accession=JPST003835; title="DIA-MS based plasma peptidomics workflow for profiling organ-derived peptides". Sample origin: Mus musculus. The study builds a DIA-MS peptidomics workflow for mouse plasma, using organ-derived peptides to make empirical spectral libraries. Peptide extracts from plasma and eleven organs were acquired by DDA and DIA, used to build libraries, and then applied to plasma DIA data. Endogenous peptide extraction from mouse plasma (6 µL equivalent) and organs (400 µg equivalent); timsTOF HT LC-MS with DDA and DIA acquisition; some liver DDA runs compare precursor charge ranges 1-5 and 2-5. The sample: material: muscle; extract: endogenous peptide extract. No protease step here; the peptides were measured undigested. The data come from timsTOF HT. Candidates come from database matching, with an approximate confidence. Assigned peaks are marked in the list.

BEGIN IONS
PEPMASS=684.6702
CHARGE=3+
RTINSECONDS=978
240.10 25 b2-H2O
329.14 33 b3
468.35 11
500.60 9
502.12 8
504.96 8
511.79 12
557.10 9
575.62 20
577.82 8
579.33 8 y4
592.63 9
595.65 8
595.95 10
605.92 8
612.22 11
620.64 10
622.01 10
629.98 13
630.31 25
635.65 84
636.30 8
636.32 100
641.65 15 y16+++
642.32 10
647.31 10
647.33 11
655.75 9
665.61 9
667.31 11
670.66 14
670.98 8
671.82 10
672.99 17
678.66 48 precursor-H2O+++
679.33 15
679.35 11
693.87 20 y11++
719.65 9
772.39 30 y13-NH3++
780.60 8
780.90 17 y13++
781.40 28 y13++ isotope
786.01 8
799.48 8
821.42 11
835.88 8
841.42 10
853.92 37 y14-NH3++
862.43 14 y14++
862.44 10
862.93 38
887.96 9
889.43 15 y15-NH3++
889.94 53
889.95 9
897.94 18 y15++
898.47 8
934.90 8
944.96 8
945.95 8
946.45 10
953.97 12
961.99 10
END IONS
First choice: (+42.01)-SQAYSSSQRVSSYRRTF (confidence 90%)
Formula: C87H134N28O30; Calculated monoisotopic mass: 2050.9821 Da; Bonds covered: 6 of 16; Protein match: Desmin (Des, P31001); Location: 2-18; Organism: Mus musculus; Precursor neutral mass: 2050.989 Da